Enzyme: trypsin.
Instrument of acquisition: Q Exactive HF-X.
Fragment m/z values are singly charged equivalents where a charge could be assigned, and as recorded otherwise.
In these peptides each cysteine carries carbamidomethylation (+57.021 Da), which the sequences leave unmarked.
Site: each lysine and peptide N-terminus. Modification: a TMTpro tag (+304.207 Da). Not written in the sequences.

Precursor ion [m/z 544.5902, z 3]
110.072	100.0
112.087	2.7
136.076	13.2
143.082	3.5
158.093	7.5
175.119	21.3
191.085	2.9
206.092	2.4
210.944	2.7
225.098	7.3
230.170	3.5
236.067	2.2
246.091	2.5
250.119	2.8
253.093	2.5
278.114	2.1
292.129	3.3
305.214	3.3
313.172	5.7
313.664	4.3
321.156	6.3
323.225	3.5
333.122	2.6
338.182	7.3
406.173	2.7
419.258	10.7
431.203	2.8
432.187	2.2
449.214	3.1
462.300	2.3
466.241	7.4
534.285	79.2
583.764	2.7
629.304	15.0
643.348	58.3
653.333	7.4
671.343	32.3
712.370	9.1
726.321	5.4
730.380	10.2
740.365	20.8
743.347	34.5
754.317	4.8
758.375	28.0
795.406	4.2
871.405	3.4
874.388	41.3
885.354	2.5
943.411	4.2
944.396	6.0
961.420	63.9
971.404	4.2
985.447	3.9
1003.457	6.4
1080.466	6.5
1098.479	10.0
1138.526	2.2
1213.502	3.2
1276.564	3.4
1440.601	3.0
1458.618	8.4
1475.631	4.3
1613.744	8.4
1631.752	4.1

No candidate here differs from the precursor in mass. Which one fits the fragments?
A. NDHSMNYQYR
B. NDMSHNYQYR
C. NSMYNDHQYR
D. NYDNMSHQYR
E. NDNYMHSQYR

Option A.

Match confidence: very strong, 99%
What each peak is:
110.072 imm(H)
112.087 imm(R-NH3)
136.076 imm(Y)
158.093 y(1)-NH3
175.119 y(1)
225.098 int(HS)
246.091 int(MN)
250.119 int(NY-CO)
253.093 int(DH)
278.114 int(NY)
292.129 int(YQ)
305.214 whole tag
321.156 y(2)-NH3
333.122 int(SMN)
338.182 y(2)
406.173 int(NYQ)
419.258 b(1)
449.214 y(3)-NH3
466.241 y(3)
534.285 b(2)
583.764 b(7)(2+)
629.304 y(4)
643.348 a(3)
653.333 b(3)-H2O
671.343 b(3)
726.321 y(5)-NH3
730.380 a(4)
740.365 b(4)-H2O
743.347 y(5)
758.375 b(4)
871.405 b(5)-H2O
874.388 y(6)
943.411 y(7)-H2O
944.396 y(7)-NH3
961.420 y(7)
985.447 b(6)-H2O
1003.457 b(6)
1080.466 y(8)-H2O
1098.479 y(8)
1213.502 y(9)
1276.564 b(8)-H2O
1631.752 p